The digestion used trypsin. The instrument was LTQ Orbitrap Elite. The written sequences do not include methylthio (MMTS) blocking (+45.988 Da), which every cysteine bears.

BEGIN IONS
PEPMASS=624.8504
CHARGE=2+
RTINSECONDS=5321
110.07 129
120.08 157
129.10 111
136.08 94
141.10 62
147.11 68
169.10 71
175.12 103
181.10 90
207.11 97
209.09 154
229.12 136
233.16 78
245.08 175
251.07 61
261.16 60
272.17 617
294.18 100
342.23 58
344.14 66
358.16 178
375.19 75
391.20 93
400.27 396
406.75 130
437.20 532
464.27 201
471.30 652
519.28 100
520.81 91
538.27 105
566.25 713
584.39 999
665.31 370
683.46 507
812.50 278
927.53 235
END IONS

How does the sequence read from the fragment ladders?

With a charge of 2+, the precursor at m/z 624.8504 amounts to 1247.686 Da as a neutral molecule.

Here is the y series, read from the C-terminus and starting from water plus a proton (19.018):
y1 175.12: +156.10 = R
y2 272.17: +97.05 = P
y3 400.27: +128.10 = K
y4 471.30: +71.03 = A
y5 584.39: +113.09 = L/I
y6 683.46: +99.07 = V
y7 812.50: +129.04 = E
y8 927.53: +115.03 = D
From: last y ion; to: whole peptide (MH+); difference: 321.16 = a gap, not read here

The b ladder begins at 1.007 (a proton) and is read from the N-terminus:
b2 209.09: +208.08 = a mass that would fit A + H
b4 437.20: +228.11 = a mass that would fit D + L/I, or E + V, or M + P
b5 566.25: +129.05 = E
b6 665.31: +99.06 = V

From b 209.09, y 927.53 and the neutral mass: 113.08 = L/I

Result: <gap 208.08>LDEVLAKPR, incomplete where a mass is shown. L stands for leucine or isoleucine, which have the same mass.

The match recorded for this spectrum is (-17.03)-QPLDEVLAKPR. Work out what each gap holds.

208.08: (-17.03)-QP, 208.085 by calculation
Calculated mass 1247.687 Da; observed 1247.686 Da.

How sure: 0.99
Fragment annotation: 175.12 (y1), 181.10 (a2), 209.09 (b2), 229.12 (internal LD), 245.08 (internal DE), 272.17 (y2), 294.18 (a3), 342.23 (y6++), 344.14 (internal DEV), 358.16 (internal LDE), 400.27 (y3), 406.75 (y7++), 437.20 (b4), 464.27 (y8++), 471.30 (y4), 520.81 (y9++), 566.25 (b5), 584.39 (y5), 665.31 (b6), 683.46 (y6), 812.50 (y7), 927.53 (y8)